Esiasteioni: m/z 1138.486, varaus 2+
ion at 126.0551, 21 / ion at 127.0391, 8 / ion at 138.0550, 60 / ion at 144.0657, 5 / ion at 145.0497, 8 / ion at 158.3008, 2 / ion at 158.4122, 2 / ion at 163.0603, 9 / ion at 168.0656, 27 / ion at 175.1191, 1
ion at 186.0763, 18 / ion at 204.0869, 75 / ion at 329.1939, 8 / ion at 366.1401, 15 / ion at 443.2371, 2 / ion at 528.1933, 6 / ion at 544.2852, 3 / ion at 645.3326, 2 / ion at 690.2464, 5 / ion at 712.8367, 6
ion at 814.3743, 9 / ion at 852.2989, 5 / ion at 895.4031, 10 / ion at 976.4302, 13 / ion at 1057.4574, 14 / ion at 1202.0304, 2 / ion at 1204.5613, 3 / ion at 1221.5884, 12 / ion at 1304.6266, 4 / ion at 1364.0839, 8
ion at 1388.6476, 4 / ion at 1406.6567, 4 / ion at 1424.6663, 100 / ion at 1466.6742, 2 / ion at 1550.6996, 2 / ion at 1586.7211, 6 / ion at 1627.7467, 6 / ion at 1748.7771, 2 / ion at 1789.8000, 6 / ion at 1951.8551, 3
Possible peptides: {"LGEYN[Glycan:HexNAc2Hex4]TTNPGR": 0.90}
Modified residues: an N-glycan of composition HexNAc2Hex4 on N5; Molecular formula: C91H146N18O49; Calculated monoisotopic mass: 2274.9486 Da; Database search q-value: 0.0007; Measured neutral mass: 2274.957 Da; Stretches of unproven order: L1-N5, P9-G10
Interpreted peaks:
y1 +R 175.1191
y3 +PG 329.1939
y4 +N 443.2371
y5 +T 544.2852
y6 +T 645.3326
HexNAc fragment oxonium 138.0550
HexNAc fragment oxonium 144.0657
HexNAc-2H2O oxonium 168.0656
HexNAc-H2O oxonium 186.0763
HexNAc oxonium 204.0869
HexHexNAc oxonium 366.1401
Hex2HexNAc oxonium 528.1933
Y1²⁺ 712.8367
Y2²⁺ 814.3743
Y3²⁺ 895.4031
Y4²⁺ 976.4302
Y5²⁺ 1057.4574
Y0 1221.5884
Y1 1424.6663
Y2 1627.7467
Y3 1789.8000
Y4 1951.8551

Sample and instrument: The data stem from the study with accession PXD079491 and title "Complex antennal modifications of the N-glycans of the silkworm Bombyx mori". Sample from Bombyx mori. Experimental condition: extract: HILIC glycopeptide enrichment, trypsin in-solution digest. Peptides were generated by digestion with trypsin. Recorded with HCD fragmentation (instrument: Q Exactive HF).